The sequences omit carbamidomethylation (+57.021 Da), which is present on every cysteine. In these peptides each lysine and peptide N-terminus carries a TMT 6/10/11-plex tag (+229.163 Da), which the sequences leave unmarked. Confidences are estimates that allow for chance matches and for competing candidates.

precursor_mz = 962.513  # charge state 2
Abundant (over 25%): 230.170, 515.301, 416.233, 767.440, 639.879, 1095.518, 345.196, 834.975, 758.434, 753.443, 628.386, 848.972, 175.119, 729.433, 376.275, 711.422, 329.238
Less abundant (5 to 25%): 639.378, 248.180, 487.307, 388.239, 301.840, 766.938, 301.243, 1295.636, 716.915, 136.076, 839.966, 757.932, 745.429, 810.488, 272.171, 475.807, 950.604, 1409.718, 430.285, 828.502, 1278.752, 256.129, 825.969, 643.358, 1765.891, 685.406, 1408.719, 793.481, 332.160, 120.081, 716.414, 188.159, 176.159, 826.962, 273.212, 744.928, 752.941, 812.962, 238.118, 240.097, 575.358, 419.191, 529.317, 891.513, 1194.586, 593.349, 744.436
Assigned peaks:
m/z 230.170: intact tag
m/z 515.301: b3
m/z 416.233: b2
m/z 1095.518: y9
m/z 345.196: b1
m/z 628.386: b4
m/z 175.119: y1
m/z 729.433: b5
m/z 711.422: b5-H2O
m/z 487.307: a3
m/z 388.239: a2
m/z 1295.636: y11
m/z 136.076: immonium Y
m/z 810.488: b6-H2O
m/z 1409.718: y12 isotope
m/z 828.502: b6
m/z 1408.719: y12
m/z 332.160: internal PAY
m/z 120.081: immonium F
m/z 1194.586: y10
Hits: {"DAVITVPAYFNQAER with an M+1 precursor": "99%"}
Modifications: only the fixed ones
Chemical formula: C84[13C]4H136N21[15N]O26
Matched intensity: 44%
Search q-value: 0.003
Order taken from the database: P7-E14

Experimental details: Origin (species): Haliotis discus hannai. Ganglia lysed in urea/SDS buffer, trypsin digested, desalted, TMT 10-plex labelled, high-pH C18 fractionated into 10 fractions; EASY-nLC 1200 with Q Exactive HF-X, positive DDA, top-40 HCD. Experimental condition: run type: fraction series; material: cerebral ganglion; time of day: 00:00 (group D) and 12:00 (group L) mixed in TMT set. Proteolysis was carried out with trypsin. The technique used to fragment the peptides was HCD.